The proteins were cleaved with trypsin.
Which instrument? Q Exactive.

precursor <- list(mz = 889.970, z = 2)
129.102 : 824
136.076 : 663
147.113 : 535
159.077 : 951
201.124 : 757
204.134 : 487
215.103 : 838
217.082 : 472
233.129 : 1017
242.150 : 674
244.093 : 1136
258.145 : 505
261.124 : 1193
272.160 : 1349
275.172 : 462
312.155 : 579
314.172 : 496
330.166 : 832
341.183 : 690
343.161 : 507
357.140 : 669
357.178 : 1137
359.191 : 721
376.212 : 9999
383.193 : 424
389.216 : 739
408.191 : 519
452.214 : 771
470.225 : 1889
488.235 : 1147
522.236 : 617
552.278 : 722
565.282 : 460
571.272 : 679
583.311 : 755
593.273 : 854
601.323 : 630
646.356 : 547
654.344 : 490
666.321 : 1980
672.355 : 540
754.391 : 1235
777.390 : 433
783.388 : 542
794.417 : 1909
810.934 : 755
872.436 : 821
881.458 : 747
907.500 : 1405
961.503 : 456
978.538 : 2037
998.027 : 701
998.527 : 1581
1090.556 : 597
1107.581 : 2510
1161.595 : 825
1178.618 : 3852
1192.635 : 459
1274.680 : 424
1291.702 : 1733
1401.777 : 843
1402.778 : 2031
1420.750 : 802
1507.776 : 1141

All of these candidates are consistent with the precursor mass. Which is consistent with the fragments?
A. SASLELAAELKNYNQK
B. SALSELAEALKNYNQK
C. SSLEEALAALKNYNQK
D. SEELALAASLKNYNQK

B - SALSELAEALKNYNQK. A count of matched b and y ions gives 19 for A, 23 for B, 9 for C and 9 for D.

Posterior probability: 99%
Assignments: 129.10 [y1-H2O] | 136.08 [immonium Y] | 147.11 [y1] | 159.08 [b2] | 201.12 [internal LS] | 217.08 [internal SE] | 258.15 [y2-NH3] | 272.16 [b3] | 275.17 [y2] | 312.16 [internal LSE-H2O] | 314.17 [internal ELA] | 330.17 [internal LSE] | 341.18 [b4-H2O] | 359.19 [b4] | 389.22 [y3] | 470.23 [b5-H2O] | 488.24 [b5] | 552.28 [y4] | 583.31 [b6-H2O] | 601.32 [b6] | 646.36 [y11^2] | 654.34 [b7-H2O] | 666.32 [y5] | 672.36 [b7] | 754.39 [y13^2] | 777.39 [y6-NH3] | 783.39 [b8-H2O] | 794.42 [y6] | 810.93 [y14^2] | 872.44 [b9] | 881.46 [parent-NH3^2] | 907.50 [y7] | 961.50 [y8-NH3] | 978.54 [y8] | 1090.56 [y9-NH3] | 1107.58 [y9] | 1161.60 [y10-NH3] | 1178.62 [y10] | 1274.68 [y11-NH3] | 1291.70 [y11] | 1420.75 [y12] | 1507.78 [y13]